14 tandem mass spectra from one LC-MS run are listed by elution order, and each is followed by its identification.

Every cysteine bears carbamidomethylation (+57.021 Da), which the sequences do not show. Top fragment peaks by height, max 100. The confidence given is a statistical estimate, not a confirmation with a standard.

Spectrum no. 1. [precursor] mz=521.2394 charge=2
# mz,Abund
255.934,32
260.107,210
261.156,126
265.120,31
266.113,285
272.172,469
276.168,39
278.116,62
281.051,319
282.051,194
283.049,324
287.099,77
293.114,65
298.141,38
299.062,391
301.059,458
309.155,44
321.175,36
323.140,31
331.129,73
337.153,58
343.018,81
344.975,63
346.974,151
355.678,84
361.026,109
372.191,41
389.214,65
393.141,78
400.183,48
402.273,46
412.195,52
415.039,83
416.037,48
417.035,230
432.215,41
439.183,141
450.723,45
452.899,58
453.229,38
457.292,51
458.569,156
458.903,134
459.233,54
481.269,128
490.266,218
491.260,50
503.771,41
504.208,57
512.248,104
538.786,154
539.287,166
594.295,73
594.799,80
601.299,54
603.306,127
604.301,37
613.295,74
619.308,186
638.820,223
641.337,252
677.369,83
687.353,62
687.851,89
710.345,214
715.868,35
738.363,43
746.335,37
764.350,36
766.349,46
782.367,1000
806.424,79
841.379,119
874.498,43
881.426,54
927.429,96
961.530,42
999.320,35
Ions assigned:
y3 261.156
y4 389.214
y5 490.266
y6 619.308
y7 782.367
y8 881.426
b2 260.107
y4-NH3 372.191
y6-H2O 601.299
y7-H2O 764.350
y8-H2O 2+ 432.215
Candidate: CVYETQGGK (0.99)

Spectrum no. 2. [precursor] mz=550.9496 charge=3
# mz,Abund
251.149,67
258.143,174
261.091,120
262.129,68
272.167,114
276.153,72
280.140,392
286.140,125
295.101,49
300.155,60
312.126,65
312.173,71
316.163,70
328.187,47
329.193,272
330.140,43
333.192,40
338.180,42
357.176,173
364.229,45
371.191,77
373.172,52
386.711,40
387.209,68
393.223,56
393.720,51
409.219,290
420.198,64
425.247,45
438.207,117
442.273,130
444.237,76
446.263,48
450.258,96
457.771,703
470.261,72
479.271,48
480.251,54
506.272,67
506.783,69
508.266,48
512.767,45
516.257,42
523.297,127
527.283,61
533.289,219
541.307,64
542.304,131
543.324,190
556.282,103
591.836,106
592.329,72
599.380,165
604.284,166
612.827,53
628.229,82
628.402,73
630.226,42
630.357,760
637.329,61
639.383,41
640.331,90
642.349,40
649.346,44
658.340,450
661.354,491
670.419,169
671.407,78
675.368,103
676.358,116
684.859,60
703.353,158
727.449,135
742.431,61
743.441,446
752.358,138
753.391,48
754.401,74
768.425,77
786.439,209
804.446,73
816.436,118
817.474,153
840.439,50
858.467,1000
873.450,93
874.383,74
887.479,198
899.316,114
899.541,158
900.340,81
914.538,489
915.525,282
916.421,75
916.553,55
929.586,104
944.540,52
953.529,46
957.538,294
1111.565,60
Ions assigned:
y4 604.284
y5 703.353
y6 816.436
y7 887.479
y7 2+ 444.237
y8 2+ 512.767
y9 1111.565
y9 2+ 556.282
y10 2+ 612.827
y11 2+ 661.354
b4 330.140
b4-H2O 312.126
Candidate: GSGQPLSHAIVWQDR (0.90)
Likely interfering peptide: AAVDLSTLGPR [z=2] - y3 329.193, b4 357.176, y4 442.273, b5 470.261, y5 543.324, y6 630.357, b7 658.340, y7 743.441, y8 858.467, y9 957.538

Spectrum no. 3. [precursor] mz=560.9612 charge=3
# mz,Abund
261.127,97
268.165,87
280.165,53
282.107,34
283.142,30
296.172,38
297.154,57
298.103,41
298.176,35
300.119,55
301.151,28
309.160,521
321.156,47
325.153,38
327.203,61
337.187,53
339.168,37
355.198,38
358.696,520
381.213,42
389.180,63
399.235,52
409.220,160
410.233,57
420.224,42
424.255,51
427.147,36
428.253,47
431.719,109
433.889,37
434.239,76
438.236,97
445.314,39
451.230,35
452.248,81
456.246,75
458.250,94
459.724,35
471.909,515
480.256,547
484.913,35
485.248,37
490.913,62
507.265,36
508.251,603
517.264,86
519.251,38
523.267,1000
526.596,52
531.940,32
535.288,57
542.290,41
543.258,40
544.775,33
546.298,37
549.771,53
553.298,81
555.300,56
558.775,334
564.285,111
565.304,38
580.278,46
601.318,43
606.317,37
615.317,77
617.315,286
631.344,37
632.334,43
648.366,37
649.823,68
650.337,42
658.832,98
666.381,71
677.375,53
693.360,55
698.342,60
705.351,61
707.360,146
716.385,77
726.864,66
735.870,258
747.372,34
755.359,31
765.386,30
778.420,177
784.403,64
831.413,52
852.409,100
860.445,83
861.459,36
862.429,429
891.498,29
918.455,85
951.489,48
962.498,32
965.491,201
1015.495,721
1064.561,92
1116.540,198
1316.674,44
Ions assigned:
y3 409.220
y4 480.256
y5 617.315
y5 2+ 309.160
y6 716.385
y6 2+ 358.696
y7 831.413
y8 2+ 459.724
y9 1015.495
y9 2+ 508.251
y10 1116.540
y10 2+ 558.775
y11 2+ 615.317
y12 2+ 658.832
y13 2+ 707.360
y13 3+ 471.909
y14 2+ 735.870
y14 3+ 490.913
y15 2+ 784.403
y15 3+ 523.267
b3 268.165
b5 452.248
b7 666.381
b10 965.491
b11 1064.561
b12 2+ 601.318
y10-H2O 2+ 549.771
y11-H2O 2+ 606.317
y12-H2O 2+ 649.823
y14-H2O 2+ 726.864
b5-H2O 434.239
b7-H2O 648.366
a5 424.255
internal PSL-H2O 280.165
internal PSD-H2O 282.107
internal PSL 298.176
internal PSD 300.119
internal PGPS 339.168
internal GPSL 355.198
internal PGPSLT 553.298
Candidate: LPGPSLTPSDVHAYAR (0.99)
Likely interfering peptide: GNGITIGFNAR [z=2] - y4 507.265, y5 564.285, y6 677.375, y7 778.420

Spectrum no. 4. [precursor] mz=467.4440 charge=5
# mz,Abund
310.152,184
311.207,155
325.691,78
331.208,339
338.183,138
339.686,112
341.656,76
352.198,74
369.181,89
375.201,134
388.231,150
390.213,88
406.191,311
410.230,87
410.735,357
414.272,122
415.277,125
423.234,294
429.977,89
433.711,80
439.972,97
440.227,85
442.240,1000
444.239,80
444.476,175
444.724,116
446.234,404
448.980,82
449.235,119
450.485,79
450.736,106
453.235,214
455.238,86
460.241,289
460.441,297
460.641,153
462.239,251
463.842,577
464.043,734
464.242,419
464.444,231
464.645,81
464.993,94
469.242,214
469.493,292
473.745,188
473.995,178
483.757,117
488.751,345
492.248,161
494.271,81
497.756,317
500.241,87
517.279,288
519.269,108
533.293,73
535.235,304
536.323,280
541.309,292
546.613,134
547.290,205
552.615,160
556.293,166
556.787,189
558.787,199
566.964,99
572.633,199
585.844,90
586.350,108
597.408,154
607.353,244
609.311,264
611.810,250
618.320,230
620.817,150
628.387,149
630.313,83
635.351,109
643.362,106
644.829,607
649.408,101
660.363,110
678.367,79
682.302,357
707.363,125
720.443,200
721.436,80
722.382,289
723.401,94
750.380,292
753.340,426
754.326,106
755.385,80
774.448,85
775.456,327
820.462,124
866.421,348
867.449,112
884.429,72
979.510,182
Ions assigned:
y3 331.208
y4 446.234
y5 517.279
y6 618.320
y7 755.385
y8 884.429
y9 2+ 492.248
y10 2+ 556.293
y11 2+ 620.817
y16 3+ 552.615
y20 3+ 707.363
b4 442.240
b5 541.309
b6 678.367
b6 2+ 339.686
b7 2+ 390.213
b9 2+ 462.239
b10 2+ 497.756
b11 2+ 547.290
b12 2+ 611.810
b16 3+ 572.633
y5-NH3 500.241
y8-H2O 866.421
y8-H2O 2+ 433.711
b6-H2O 660.363
b9-H2O 2+ 453.235
b10-H2O 2+ 488.751
precursor-H2O 5+ 463.842
precursor-NH3 5+ 464.043
internal HTA 310.152
internal VHT 338.183
internal KVEH 494.271
precursor-NH3 5+ isotope 464.242
precursor-NH3 5+ 2nd isotope 464.444
precursor-NH3 5+ 3rd isotope 464.645
Candidate: RGIDVHTGSAVEKVEHTADGVR (0.99)
Likely interfering peptide: IATHILAFEGDSK [z=3] - y4 406.191, b4 423.234, y5 535.235, b5 536.323, y6 682.302, b7 720.443, y7 753.340, y9 979.510

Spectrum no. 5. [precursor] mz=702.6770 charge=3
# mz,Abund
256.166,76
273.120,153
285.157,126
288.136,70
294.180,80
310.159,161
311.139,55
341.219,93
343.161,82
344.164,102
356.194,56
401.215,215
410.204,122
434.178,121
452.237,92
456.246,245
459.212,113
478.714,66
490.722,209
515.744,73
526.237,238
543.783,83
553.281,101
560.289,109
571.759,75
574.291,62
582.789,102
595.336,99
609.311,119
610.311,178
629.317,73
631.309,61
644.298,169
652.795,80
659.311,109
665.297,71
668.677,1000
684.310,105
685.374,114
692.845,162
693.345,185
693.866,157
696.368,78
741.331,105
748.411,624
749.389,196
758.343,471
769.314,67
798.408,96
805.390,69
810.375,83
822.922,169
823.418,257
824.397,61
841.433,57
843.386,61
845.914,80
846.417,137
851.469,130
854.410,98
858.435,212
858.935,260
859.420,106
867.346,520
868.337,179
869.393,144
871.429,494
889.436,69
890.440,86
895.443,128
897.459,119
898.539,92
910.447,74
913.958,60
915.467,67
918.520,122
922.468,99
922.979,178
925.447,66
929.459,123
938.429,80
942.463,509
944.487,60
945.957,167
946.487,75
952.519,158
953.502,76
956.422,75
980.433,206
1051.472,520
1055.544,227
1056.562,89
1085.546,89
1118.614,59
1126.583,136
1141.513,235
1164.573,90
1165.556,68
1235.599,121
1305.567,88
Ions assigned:
y3 401.215
y5 644.298
y6 758.343
y7 871.429
y8 942.463
y9 1055.544
y10 1126.583
b8 867.346
b8 2+ 434.178
b9 980.433
b9 2+ 490.722
b10 1051.472
b10 2+ 526.237
b11 1164.573
b11 2+ 582.789
b12 1235.599
y7-NH3 854.410
y8-NH3 925.447
internal AIA 256.166
Candidate: AHSPTEDEIAIAINNEPER (0.90)

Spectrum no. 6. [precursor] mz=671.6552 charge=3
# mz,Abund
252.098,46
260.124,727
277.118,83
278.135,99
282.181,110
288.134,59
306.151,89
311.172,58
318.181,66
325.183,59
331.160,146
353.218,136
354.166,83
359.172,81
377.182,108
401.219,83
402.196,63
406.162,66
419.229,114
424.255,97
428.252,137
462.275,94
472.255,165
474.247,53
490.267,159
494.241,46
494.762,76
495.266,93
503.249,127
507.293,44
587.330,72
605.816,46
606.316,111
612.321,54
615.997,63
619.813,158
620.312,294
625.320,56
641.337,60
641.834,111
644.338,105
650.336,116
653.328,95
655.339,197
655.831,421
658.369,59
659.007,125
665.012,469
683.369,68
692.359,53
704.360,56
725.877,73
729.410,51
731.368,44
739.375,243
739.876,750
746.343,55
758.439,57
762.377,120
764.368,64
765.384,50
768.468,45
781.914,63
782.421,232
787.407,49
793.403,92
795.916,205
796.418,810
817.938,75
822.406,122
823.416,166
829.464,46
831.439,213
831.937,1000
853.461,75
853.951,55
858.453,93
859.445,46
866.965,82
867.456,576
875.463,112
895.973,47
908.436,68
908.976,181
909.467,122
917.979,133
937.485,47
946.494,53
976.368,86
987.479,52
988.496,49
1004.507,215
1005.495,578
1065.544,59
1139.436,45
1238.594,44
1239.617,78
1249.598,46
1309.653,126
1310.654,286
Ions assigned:
y6 692.359
y7 793.403
y8 908.436
y9 1005.495
y9 2+ 503.249
y11 1249.598
b7 764.368
y9-H2O 987.479
y9-H2O 2+ 494.241
b7-H2O 746.343
Candidate: INAYSNTPFPDTSTELSR (0.90)
Likely interfering peptide: KDGQYGLIEPHAPAIAATGT [z=3] - y3 278.135, b7 762.377, b8 875.463, b9 1004.507, b12 1309.653

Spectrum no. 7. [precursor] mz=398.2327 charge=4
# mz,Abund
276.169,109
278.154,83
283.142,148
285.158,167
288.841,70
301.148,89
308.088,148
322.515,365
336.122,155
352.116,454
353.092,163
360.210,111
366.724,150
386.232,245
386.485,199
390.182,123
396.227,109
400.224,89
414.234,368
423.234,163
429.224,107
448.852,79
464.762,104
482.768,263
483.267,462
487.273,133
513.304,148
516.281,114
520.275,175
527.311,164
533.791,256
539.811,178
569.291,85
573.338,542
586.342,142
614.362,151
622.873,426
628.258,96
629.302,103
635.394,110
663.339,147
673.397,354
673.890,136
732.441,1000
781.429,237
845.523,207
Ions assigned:
y5 635.394
y6 732.441
y6 2+ 366.724
y7 845.523
y10 2+ 573.338
y11 2+ 622.873
y12 2+ 673.397
y11-NH3 2+ 614.362
internal GDKI 414.234
Candidate: MLTVGDKIPNFKVK (0.90)

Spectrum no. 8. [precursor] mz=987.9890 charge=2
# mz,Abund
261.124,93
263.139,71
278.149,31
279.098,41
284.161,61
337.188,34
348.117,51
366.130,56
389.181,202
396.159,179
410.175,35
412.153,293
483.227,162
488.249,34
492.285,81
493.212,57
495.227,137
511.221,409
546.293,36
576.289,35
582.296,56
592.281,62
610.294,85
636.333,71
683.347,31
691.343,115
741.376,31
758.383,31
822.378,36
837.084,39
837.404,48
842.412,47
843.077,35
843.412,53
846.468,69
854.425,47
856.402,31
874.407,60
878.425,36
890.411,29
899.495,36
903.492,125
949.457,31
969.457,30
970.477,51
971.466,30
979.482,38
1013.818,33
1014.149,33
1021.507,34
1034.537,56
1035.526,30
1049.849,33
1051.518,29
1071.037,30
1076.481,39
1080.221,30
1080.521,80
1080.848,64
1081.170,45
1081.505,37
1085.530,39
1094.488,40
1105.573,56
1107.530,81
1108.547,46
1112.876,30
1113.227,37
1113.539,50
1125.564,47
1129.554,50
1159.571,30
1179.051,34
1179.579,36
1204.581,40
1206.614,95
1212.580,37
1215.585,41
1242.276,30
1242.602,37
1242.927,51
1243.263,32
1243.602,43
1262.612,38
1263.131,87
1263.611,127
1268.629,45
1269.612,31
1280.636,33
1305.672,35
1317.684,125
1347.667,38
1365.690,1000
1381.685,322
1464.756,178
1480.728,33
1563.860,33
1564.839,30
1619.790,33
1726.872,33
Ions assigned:
y4 492.285
y6 636.333
y8 846.468
y9 903.492
y10 1034.537
y11 1105.573
y12 1268.629
y13 1365.690
y13 2+ 683.347
y14 1464.756
y16 1726.872
b3 412.153
b4 511.221
b5 610.294
y13-H2O 1347.667
b4-H2O 493.212
b5-CH4SO 546.293
b5-H2O 592.281
a4 483.227
a5 582.296
precursor-NH3 2+ 979.482
internal GSPF 389.181
internal M[Oxidation]YV 410.175
Candidate: TM[Oxidation]YVVPYAMGPIGSPFTK (0.99)

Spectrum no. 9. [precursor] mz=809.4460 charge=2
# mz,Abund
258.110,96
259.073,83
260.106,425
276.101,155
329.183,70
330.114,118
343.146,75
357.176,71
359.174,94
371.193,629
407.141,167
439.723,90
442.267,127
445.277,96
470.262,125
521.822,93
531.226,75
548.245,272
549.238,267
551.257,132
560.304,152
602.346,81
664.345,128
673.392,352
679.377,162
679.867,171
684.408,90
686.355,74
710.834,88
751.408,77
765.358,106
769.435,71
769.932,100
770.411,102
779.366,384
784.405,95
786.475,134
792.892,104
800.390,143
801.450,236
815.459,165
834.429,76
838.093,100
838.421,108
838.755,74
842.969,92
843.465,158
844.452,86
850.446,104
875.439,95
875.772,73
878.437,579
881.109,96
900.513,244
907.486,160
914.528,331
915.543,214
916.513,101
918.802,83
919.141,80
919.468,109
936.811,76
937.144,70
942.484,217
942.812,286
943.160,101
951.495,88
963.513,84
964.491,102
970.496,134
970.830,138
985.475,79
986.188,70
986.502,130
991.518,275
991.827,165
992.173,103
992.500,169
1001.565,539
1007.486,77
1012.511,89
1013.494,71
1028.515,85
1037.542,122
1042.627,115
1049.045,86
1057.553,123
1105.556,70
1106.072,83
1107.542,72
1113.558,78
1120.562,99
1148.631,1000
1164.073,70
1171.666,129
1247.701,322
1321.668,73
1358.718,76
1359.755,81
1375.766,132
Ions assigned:
y4 445.277
y5 560.304
y6 673.392
y7 786.475
y8 900.513
y9 1001.565
y10 1148.631
y11 1247.701
y12 1375.766
b3 371.193
b4 470.262
y12-H2O 2+ 679.377
y12-NH3 2+ 679.867
a4 442.267
internal TNL 329.183
internal EQV 357.176
Candidate: LEQVFTNLLDNAIK (0.99)
Likely interfering peptide: MQM[Oxidation]ALESVDHTAASIEEEAEKIQANELVK [z=4] - b2 260.106, b3 407.141, y7 801.450, y8 914.528, y9 1042.627, y10 1171.666

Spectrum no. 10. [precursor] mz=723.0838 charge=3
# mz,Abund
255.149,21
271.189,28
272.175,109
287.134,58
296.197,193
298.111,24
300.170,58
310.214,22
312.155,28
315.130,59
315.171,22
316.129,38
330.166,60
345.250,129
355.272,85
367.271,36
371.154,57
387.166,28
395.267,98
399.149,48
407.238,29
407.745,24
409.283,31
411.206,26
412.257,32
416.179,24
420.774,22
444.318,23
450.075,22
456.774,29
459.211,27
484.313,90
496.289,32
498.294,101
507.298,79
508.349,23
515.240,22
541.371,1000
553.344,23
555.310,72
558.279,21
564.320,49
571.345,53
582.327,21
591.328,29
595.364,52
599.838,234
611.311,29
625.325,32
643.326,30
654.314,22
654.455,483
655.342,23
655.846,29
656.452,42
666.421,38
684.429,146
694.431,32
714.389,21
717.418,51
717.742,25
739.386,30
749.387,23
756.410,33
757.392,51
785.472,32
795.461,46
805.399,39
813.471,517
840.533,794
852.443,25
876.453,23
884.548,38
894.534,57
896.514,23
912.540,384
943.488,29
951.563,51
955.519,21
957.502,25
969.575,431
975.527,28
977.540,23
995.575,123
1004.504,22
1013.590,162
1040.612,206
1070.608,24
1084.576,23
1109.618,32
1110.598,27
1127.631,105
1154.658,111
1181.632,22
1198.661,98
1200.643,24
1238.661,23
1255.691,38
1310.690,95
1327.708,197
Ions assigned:
y3 345.250
y4 444.318
y5 541.371
y5 2+ 271.189
y6 654.455
y7 840.533
y7 2+ 420.774
y8 969.575
y9 1040.612
y10 1154.658
b3 355.272
b4 484.313
b5 571.345
b6 684.429
b7 813.471
b7 2+ 407.238
b8 912.540
b8 2+ 456.774
b9 1013.590
b9 2+ 507.298
b10 1127.631
b10 2+ 564.320
b11 1198.661
b11 2+ 599.838
b12 1327.708
b13 2+ 757.392
y7-NH3 2+ 412.257
y8-H2O 951.563
b6-H2O 666.421
b7-H2O 795.461
b8-H2O 894.534
b9-H2O 995.575
b9-H2O 2+ 498.294
b10-H2O 1109.618
b10-NH3 1110.598
b10-H2O 2+ 555.310
b11-NH3 1181.632
b11-NH3 2+ 591.328
b12-NH3 1310.690
b12-NH3 2+ 655.846
a7 785.472
a8 884.548
internal WL-CO 272.175
internal TNA 287.134
internal PVV 296.197
internal WL 300.170
internal LPV 310.214
internal IES-H2O 312.155
internal NAE 315.130
internal EW 316.129
internal IES 330.166
internal AEW 387.166
internal PVVV 395.267
internal LPVV 409.283
internal TNAE 416.179
internal ESLE 459.211
internal WLPV 496.289
Candidate: KLIESLEVTNAEWLPVVVK (0.99)

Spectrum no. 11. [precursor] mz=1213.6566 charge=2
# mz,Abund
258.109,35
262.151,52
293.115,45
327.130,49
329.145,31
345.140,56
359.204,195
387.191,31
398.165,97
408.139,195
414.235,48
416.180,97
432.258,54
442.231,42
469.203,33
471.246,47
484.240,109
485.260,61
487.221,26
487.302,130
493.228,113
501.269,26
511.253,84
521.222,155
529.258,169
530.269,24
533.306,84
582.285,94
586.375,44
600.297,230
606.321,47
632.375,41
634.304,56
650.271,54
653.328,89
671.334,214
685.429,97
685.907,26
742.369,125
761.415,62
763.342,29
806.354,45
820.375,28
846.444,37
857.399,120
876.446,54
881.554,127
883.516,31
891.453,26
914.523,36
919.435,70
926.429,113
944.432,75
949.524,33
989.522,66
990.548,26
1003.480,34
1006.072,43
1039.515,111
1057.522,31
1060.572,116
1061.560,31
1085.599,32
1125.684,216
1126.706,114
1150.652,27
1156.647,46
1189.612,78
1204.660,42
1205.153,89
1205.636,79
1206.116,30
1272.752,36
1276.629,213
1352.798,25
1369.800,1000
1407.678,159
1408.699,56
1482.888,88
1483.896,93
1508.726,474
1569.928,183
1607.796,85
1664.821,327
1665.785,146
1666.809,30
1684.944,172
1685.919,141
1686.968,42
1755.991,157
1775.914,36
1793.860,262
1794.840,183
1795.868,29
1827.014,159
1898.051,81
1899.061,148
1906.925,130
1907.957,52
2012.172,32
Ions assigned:
y2 262.151
y3 359.204
y4 487.302
y5 586.375
y6 685.429
y8 881.554
y10 1125.684
y11 1272.752
y12 1369.800
y13 1482.888
y14 1569.928
y15 1684.944
y16 1755.991
y17 1827.014
y18 1898.051
y18 2+ 949.524
y19 2+ 1006.072
b3 258.109
b4 345.140
b5 416.180
b6 529.258
b7 600.297
b8 671.334
b9 742.369
b10 857.399
b11 944.432
b12 1057.522
y12-NH3 1352.798
b4-H2O 327.130
b5-H2O 398.165
b6-H2O 511.253
b7-H2O 582.285
b8-H2O 653.328
b11-H2O 926.429
b12-H2O 1039.515
a6 501.269
precursor-H2O 2+ 1204.660
precursor-NH3 2+ 1205.153
internal AAAD 329.145
internal ADSL 387.191
y13 isotope 1483.896
y18 isotope 1899.061
Candidate: DAASALAAADSLPFPFPVVVKPSR (0.99)
Likely interfering peptide: YEDIIEGVTMSEALDEVTGLSR [z=2] - b2 293.115, b3 408.139, y4 432.258, b4 521.222, y5 533.306, y6 632.375, y7 761.415, b7 820.375, y8 876.446, y9 989.522, y11 1189.612, y13 1407.678, y14 1508.726, y15 1607.796, y16 1664.821, y17 1793.860

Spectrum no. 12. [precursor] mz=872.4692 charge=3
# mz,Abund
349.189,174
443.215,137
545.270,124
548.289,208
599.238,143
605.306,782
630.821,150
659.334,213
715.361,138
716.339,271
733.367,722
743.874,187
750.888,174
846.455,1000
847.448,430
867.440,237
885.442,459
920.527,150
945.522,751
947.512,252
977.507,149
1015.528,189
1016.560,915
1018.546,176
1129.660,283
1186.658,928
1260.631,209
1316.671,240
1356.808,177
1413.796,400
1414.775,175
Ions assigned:
y3 349.189
y5 548.289
y6 605.306
y7 733.367
y8 846.455
y9 945.522
y10 1016.560
y11 1129.660
y12 1186.658
y15 1413.796
b9 885.442
b14 1316.671
y7-NH3 716.339
b6-NH3 599.238
Candidate: VQEGDSVAVFGLGGIGLAVIQGAQMAK (0.90)

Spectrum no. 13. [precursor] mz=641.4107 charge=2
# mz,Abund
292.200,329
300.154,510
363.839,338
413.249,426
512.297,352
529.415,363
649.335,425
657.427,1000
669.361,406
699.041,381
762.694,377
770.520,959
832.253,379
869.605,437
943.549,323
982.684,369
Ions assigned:
y7 657.427
y8 770.520
y10 982.684
b3 300.154
y6-NH3 2+ 292.200
Candidate: GLELVIGVLGALK (0.90)

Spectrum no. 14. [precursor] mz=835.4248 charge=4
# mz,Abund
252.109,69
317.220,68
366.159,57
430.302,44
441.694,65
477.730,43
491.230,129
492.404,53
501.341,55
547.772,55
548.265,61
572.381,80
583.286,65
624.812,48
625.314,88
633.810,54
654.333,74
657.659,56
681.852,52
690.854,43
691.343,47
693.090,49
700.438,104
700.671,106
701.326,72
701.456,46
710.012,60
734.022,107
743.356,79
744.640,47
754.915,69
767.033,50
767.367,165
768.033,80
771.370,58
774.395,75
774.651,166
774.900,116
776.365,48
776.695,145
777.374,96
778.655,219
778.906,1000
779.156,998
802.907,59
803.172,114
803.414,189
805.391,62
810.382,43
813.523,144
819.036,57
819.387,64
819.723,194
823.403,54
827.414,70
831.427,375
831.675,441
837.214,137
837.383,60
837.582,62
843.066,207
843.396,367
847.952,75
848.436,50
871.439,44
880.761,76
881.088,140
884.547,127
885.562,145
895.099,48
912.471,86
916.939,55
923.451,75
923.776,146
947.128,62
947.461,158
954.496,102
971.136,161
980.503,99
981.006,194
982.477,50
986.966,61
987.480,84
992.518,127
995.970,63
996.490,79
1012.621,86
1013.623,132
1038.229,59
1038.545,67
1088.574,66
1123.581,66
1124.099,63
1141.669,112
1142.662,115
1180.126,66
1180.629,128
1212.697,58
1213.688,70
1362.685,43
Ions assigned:
y3 317.220
y4 430.302
y5 501.341
y6 572.381
y7 700.438
y8 813.523
y9 884.547
y10 1012.621
y11 1141.669
y12 1212.697
y19 2+ 980.503
b3 366.159
b7 2+ 441.694
b8 2+ 491.230
b9 2+ 547.772
b10 2+ 583.286
b11 2+ 633.810
b14 2+ 823.403
b21 3+ 776.365
y16-NH3 2+ 803.414
b11-H2O 2+ 624.812
b12-NH3 1362.685
b12-NH3 2+ 681.852
b18-NH3 2+ 986.966
y19 2+ isotope 981.006
Candidate: MPHNHQHVLATLHEADASHAEQAIQAALAVK (0.99)

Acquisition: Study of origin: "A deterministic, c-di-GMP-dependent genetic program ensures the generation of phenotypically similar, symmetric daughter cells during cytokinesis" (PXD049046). The sample analysed here came from Myxococcus xanthus. The study asks how the diguanylate cyclase DmxA is recruited to the cell division site in Myxococcus xanthus and how its cytokinesis-timed c-di-GMP burst yields phenotypically similar daughter cells. Proximity labelling with miniTurbo-tagged baits (DmxA, FtsK) versus an sfGFP-miniTurbo control was used in cephalexin-treated cells to find divisome partners. Sample conditions: material: cells; treatment: biotin 100 µM and cephalexin 35 µg/ml; time: 4 h; medium: 1% CTT liquid medium; extract: streptavidin enrichment of biotinylated proteins, on-bead tryptic digest. Proteins were proteolysed with trypsin. Measured on Orbitrap Exploris 480 (HCD).